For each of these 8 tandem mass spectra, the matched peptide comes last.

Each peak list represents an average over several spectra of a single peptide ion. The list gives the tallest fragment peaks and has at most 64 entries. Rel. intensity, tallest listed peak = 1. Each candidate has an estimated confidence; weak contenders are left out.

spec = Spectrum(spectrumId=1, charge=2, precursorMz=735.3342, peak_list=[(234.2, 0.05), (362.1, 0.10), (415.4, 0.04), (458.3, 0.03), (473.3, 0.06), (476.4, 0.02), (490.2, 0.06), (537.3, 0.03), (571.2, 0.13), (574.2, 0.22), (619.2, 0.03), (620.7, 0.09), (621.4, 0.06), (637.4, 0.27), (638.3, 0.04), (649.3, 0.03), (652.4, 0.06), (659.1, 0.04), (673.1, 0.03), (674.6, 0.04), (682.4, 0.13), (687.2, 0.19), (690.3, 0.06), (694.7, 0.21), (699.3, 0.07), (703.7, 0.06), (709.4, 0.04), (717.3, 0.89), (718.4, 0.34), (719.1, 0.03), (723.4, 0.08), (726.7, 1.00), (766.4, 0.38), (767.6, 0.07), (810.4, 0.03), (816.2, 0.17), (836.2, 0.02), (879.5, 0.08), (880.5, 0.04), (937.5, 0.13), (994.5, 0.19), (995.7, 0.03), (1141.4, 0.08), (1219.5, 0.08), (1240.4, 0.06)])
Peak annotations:
m/z 234.2: y2
m/z 362.1: y3
m/z 458.3: b4-H2O
m/z 473.3: y4-NH3
m/z 476.4: b4
m/z 490.2: y4
m/z 571.2: y9²⁺
m/z 574.2: b5-NH3
m/z 619.2: y5-H2O
m/z 620.7: y10²⁺
m/z 637.4: y5
m/z 638.3: y5 isotope
m/z 687.2: b6-NH3
m/z 726.7: precursor-H2O²⁺
m/z 766.4: y6
m/z 767.6: y6 isotope
m/z 816.2: b7-NH3
m/z 879.5: y7
m/z 880.5: y7 isotope
m/z 994.5: y8
m/z 1141.4: y9
m/z 1219.5: b10-NH3
m/z 1240.4: y10
Candidates, best first: {"QTVM[Oxidation]DLEM[Oxidation]QQSK": "99%"}
Source protein: Transcriptional repressor tup12 (tup12, Q9UUG8)
Location: 84-95

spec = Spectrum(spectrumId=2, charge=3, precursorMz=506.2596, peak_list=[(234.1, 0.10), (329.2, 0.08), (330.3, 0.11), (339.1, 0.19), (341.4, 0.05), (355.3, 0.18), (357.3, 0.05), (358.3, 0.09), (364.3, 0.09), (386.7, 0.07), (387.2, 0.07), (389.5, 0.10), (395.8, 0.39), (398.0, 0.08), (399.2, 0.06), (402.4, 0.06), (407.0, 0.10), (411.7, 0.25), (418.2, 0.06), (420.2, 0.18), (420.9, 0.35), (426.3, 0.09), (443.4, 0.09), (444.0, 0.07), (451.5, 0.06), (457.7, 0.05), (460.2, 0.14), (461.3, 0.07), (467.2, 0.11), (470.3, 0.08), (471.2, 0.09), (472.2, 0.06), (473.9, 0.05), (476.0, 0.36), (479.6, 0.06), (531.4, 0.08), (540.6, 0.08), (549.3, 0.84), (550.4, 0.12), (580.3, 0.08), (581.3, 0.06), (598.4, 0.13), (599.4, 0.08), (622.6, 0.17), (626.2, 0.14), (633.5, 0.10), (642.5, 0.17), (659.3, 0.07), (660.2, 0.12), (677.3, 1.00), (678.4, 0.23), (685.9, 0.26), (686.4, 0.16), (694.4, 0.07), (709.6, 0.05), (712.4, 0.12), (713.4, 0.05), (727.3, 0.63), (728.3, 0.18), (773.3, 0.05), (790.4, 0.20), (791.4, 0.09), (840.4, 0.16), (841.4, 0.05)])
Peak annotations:
m/z 234.1: y2
m/z 355.3: b7-H2O²⁺ or b3
m/z 364.3: b7²⁺
m/z 386.7: y6-H2O²⁺
m/z 395.8: y6²⁺
m/z 411.7: b8-H2O²⁺
m/z 420.2: y3
m/z 420.9: b8²⁺
m/z 426.3: b4
m/z 460.2: y7²⁺
m/z 476.0: b9-H2O²⁺
m/z 549.3: y4
m/z 550.4: y4 isotope
m/z 580.3: b6-H2O
m/z 598.4: b6
m/z 642.5: b11²⁺
m/z 659.3: y5-H2O
m/z 677.3: y5
m/z 678.4: y5 isotope
m/z 685.9: b12²⁺ or y12-H2O²⁺
m/z 727.3: b7
m/z 728.3: b7 isotope
m/z 790.4: y6
m/z 791.4: y6 isotope
m/z 840.4: b8
m/z 841.4: b8 isotope
Candidates, best first: {"KPEAATELQEWSK": "99%"}

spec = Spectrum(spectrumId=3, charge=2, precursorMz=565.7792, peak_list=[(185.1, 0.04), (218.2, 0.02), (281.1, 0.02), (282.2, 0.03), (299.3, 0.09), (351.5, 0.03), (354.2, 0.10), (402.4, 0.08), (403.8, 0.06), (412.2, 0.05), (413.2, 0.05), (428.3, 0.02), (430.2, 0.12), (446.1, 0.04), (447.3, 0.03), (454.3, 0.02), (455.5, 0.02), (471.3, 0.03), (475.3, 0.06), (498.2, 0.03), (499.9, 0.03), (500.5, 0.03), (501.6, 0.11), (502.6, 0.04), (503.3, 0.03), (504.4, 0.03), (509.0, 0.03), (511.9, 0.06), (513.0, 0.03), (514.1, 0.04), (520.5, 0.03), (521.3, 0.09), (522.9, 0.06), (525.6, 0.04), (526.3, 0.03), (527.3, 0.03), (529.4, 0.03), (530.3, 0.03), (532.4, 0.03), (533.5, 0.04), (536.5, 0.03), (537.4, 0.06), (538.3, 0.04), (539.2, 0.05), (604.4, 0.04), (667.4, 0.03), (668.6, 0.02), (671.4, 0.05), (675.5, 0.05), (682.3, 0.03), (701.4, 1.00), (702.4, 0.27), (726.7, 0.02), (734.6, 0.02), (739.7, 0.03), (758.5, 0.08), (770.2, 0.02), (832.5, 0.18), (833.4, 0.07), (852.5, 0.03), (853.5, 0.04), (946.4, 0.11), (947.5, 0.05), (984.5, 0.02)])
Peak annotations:
m/z 185.1: b2
m/z 218.2: y2
m/z 281.1: b3-H2O
m/z 282.2: b3-NH3
m/z 299.3: b3
m/z 412.2: b4-H2O
m/z 430.2: b4
m/z 475.3: y5
m/z 527.3: b5
m/z 604.4: y6
m/z 701.4: y7
m/z 702.4: y7 isotope
m/z 832.5: y8
m/z 833.4: y8 isotope
m/z 946.4: y9
m/z 947.5: y9 isotope
m/z 984.5: b10
Candidates, best first: {"SPNMPESGLAK": "99%"}
Source protein: Protein kinase wis1 (wis1, P33886)
Location: 201-211

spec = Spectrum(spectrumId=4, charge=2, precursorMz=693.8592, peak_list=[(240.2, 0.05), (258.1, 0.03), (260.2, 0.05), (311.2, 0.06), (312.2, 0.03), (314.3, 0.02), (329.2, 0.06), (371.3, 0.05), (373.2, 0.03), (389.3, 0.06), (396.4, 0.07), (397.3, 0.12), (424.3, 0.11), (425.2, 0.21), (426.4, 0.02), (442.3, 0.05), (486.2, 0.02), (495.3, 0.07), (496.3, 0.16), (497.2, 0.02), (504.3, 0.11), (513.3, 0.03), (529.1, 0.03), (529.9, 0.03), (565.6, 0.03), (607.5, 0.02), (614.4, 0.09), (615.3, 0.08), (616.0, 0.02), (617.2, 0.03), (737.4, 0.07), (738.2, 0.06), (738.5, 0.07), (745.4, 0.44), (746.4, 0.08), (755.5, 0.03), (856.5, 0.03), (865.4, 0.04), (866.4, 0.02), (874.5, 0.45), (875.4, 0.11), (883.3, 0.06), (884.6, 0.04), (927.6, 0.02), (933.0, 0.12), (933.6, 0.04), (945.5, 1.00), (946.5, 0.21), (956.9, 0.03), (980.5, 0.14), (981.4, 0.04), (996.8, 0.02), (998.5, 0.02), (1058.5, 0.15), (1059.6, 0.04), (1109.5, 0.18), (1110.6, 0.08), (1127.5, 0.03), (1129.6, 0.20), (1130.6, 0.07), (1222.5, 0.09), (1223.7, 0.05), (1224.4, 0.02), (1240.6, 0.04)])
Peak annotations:
m/z 240.2: b2-H2O
m/z 258.1: b2
m/z 260.2: y2
m/z 311.2: b3-H2O
m/z 329.2: b3
m/z 371.3: y3-H2O
m/z 373.2: y6²⁺
m/z 389.3: y3
m/z 424.3: b4-H2O
m/z 425.2: b4-NH3
m/z 426.4: b4-NH3 isotope
m/z 442.3: b4
m/z 486.2: y4-H2O
m/z 495.3: b5-H2O
m/z 496.3: b5-NH3
m/z 497.2: b5-NH3 isotope
m/z 504.3: y4
m/z 513.3: b5
m/z 529.9: y9²⁺
m/z 614.4: y5-H2O or a6
m/z 737.4: b7-H2O
m/z 745.4: y6
m/z 746.4: y6 isotope
m/z 755.5: b7
m/z 856.5: y7-H2O
m/z 865.4: b8-H2O
m/z 874.5: y7
m/z 875.4: y7 isotope
m/z 945.5: y8
m/z 946.5: y8 isotope
m/z 980.5: b9-H2O
m/z 998.5: b9
m/z 1058.5: y9
m/z 1059.6: y9 isotope
m/z 1109.5: b10-H2O
m/z 1127.5: b10
m/z 1129.6: y10
m/z 1130.6: y10 isotope
m/z 1222.5: b11-H2O
Candidates, best first: {"QEAIAEIQDEIK": "99%"}
Source protein: 4-amino-5-hydroxymethyl-2-methylpyrimidine phosphate synthase (nmt1, P36597)
Location: 316-327

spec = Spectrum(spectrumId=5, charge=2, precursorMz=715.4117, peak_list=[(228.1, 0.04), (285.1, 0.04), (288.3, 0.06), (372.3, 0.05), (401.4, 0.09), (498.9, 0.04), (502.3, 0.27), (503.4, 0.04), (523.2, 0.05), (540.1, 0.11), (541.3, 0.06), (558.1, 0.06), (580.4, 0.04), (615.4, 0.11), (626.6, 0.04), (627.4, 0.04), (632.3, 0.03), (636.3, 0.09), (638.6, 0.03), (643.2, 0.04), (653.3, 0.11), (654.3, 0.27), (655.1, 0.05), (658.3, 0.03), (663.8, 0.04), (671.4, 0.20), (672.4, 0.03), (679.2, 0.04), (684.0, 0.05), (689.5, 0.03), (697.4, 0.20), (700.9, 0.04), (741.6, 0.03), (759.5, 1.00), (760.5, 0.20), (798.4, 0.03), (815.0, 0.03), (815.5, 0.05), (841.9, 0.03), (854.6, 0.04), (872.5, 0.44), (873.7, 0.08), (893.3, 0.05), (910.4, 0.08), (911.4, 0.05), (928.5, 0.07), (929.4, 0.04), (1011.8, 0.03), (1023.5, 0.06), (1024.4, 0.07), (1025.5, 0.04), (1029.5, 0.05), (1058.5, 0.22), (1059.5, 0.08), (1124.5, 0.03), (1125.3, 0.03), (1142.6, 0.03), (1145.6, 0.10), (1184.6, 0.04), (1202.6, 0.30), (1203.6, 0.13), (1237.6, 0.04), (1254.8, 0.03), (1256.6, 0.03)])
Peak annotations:
m/z 228.1: b2
m/z 285.1: b3
m/z 288.3: y2
m/z 372.3: b4
m/z 401.4: y3
m/z 502.3: y4
m/z 503.4: y4 isotope
m/z 540.1: b5-H2O
m/z 558.1: b5
m/z 615.4: y5
m/z 653.3: b6-H2O
m/z 654.3: b6-NH3
m/z 671.4: b6
m/z 672.4: b6 isotope
m/z 759.5: y7
m/z 760.5: y7 isotope
m/z 798.4: b8-NH3
m/z 815.5: b8
m/z 854.6: y8-H2O
m/z 872.5: y8
m/z 910.4: b9-H2O
m/z 928.5: b9
m/z 929.4: b9 isotope
m/z 1029.5: b10
m/z 1058.5: y9
m/z 1059.5: y9 isotope
m/z 1124.5: b11-H2O
m/z 1142.6: b11
m/z 1145.6: y10
m/z 1184.6: y11-H2O
m/z 1202.6: y11
m/z 1203.6: y11 isotope
m/z 1237.6: b12-H2O
Candidates, best first: {"NLGSWLGSITLLR": "99%"}
Source protein: General negative regulator of transcription subunit 1 (not1, P87112)
Location: 966-978

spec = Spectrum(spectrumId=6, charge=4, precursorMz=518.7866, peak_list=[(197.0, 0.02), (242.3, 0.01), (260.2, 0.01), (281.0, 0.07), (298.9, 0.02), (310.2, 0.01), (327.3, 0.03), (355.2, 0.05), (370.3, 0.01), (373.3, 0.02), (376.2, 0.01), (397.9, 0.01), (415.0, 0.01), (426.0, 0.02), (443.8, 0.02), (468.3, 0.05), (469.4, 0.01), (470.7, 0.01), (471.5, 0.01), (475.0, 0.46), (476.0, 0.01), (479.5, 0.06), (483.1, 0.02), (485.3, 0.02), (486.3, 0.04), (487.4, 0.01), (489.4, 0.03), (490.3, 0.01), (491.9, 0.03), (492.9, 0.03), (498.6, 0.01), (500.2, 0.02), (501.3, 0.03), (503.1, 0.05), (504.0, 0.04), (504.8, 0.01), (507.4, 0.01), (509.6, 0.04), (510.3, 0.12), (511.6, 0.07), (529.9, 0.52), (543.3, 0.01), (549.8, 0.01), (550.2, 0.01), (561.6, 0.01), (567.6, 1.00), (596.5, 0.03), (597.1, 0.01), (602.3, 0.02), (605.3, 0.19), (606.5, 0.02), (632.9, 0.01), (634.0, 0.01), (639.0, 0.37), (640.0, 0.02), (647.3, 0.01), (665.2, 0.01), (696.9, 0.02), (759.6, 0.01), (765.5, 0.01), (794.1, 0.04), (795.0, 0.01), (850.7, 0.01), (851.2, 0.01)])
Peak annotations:
m/z 355.2: b4-H2O
m/z 468.3: b5-H2O
m/z 469.4: b5-H2O isotope
m/z 486.3: b5
m/z 487.4: b5 isotope
m/z 489.4: y4
m/z 490.3: y4 isotope
m/z 529.9: y15³⁺
m/z 567.6: y16³⁺
m/z 596.5: y10²⁺
m/z 602.3: y5
m/z 605.3: y17³⁺
m/z 639.0: y18³⁺
m/z 794.1: y15²⁺
Candidates, best first: {"SATIIGGGSHPELLHLISNR": "99%"}
Source protein: Ribose-phosphate pyrophosphokinase 1 (SPAC4A8.14, P41831)
Location: 3-22

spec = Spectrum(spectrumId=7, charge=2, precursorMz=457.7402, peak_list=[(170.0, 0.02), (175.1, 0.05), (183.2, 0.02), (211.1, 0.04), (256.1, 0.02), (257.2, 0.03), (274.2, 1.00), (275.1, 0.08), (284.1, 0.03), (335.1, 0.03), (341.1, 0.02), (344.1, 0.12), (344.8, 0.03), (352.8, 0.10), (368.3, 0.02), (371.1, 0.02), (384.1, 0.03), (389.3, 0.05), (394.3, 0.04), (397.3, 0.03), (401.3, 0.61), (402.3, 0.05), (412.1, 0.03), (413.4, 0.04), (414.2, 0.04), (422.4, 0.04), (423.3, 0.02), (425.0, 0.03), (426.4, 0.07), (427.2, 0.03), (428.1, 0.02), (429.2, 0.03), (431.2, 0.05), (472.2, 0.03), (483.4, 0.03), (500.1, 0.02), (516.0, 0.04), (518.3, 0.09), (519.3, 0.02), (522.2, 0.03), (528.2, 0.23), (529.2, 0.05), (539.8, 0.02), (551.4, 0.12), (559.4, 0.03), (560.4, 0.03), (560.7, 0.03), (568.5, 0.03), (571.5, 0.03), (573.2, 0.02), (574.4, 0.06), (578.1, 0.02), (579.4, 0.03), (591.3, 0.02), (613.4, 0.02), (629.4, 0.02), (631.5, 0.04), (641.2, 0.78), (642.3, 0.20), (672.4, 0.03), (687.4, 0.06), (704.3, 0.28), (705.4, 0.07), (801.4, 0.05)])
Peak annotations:
m/z 175.1: y1
m/z 183.2: a2
m/z 211.1: b2
m/z 257.2: y2-NH3
m/z 274.2: y2
m/z 352.8: y5²⁺
m/z 389.3: y3
m/z 397.3: b3
m/z 401.3: y6²⁺
m/z 518.3: y4
m/z 519.3: y4 isotope
m/z 641.2: b5
m/z 642.3: b5 isotope
m/z 704.3: y5
m/z 705.4: y5 isotope
m/z 801.4: y6
Candidates, best first: {"LPWEDVR": "99%"}
Source protein: Histidine--tRNA ligase, mitochondrial (hts1, O43011)
Location: 277-283

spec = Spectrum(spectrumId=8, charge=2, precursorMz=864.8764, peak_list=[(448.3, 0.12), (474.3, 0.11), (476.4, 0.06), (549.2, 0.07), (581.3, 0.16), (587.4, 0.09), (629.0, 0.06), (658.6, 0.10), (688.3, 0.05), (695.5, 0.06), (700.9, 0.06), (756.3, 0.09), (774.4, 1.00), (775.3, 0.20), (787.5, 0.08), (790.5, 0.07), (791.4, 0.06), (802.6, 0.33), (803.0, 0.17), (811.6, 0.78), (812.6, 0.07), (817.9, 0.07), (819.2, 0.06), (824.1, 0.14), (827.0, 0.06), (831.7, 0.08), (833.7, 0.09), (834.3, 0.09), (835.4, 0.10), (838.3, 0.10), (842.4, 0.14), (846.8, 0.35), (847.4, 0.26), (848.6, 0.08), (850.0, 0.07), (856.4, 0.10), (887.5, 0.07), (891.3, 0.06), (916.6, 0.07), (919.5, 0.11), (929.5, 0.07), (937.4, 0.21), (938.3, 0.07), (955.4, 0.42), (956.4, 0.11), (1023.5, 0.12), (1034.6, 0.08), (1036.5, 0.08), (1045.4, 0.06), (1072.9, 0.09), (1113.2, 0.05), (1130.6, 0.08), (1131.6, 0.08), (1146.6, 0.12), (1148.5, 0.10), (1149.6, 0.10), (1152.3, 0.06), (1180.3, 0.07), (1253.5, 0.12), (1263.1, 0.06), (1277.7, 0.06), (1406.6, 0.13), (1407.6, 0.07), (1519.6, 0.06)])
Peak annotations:
m/z 448.3: y4
m/z 549.2: y5
m/z 774.4: y7
m/z 775.3: y7 isotope
m/z 842.4: b7
m/z 887.5: y8
m/z 937.4: b8-H2O
m/z 938.3: b8-H2O isotope
m/z 955.4: b8
m/z 956.4: b8 isotope
m/z 1034.6: y9
m/z 1149.6: y10
Candidates, best first: {"SDM[Oxidation]ETDFIPQTPGM[Oxidation]K": "90%"}
Source protein: Threonylcarbamoyl-AMP synthase (sua5, O94530)
Location: 272-286

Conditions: The sample was obtained from Schizosaccharomyces pombe. The method of fragmentation was CID. Fragments were measured at unit resolution, so match them within 0.5 m/z.